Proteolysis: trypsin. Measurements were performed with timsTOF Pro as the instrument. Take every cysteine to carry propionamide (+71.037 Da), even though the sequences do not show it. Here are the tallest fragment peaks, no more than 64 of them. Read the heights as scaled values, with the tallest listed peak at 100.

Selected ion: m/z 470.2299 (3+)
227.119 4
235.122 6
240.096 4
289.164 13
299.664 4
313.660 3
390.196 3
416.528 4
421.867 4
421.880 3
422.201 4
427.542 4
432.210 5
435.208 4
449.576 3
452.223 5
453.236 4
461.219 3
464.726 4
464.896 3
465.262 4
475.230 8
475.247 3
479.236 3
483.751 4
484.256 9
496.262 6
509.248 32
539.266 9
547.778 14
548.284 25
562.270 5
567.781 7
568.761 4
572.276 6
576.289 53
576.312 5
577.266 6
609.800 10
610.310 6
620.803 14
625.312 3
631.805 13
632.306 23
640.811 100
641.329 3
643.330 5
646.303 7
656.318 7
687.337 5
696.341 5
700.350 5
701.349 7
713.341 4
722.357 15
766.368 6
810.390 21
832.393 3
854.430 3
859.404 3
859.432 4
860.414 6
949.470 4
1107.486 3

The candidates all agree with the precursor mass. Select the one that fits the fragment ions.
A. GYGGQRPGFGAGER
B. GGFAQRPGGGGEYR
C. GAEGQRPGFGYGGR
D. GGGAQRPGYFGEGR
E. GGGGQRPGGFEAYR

Best fit: C
How many b and y ions match? 0 for A, 1 for B, 12 for C, 0 for D and 1 for E.

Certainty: secure
Identified fragments: 640.811 = y12^2; 576.289 = y11^2; 509.248 = y5; 632.306 = y12-NH3^2; 810.390 = y8; 547.778 = y10^2; 289.164 = y3; 631.805 = y12-H2O^2; 539.266 = y10-NH3^2; 475.230 = y9-NH3^2; 656.318 = y6; 567.781 = y11-NH3^2; 696.341 = b7; 452.223 = y4; 483.751 = y9^2; 949.470 = y9-NH3; 427.542 = y12^3; 240.096 = b3-H2O; 713.341 = y7; 479.236 = b10^2